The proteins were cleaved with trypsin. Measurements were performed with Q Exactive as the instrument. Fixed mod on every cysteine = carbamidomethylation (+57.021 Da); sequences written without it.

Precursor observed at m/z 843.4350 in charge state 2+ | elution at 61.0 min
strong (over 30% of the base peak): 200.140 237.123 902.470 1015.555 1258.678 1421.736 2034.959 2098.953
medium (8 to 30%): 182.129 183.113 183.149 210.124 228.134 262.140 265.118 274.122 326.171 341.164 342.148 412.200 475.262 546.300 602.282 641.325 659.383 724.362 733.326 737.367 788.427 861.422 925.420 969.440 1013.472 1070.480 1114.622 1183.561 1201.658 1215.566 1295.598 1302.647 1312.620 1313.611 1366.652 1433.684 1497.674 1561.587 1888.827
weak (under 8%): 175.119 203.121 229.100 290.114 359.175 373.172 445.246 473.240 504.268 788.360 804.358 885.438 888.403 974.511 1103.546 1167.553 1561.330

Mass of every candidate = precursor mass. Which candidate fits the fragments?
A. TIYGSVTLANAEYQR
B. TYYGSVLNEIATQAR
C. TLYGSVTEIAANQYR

B

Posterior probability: 0.90
Ions assigned:
y(9) 1015.555
y(12) 1258.678
y(8) 902.470
y(13) 1421.736
a(2) 237.123
y(5) 546.300
y(10) 1114.622
y(11) 1201.658
y(6) 659.383
b(2) 265.118
y(7) 788.427
y(4) 475.262
y(1) 175.119
y(8)-NH3 885.438
Probable co-eluting peptide: QVMAPLDFEMAQELHM[+15.9949]HLEDK, 3+, precursor 843.40. Ions: b(2) 228.134, y(2) 262.140, b(3) 359.175, y(4) 504.268, y(5) 641.325, y(6) 788.360, y(7) 925.420, y(9) 1167.553, y(10) 1295.598, y(12) 1497.674, y(15) 1888.827, y(17) 2098.953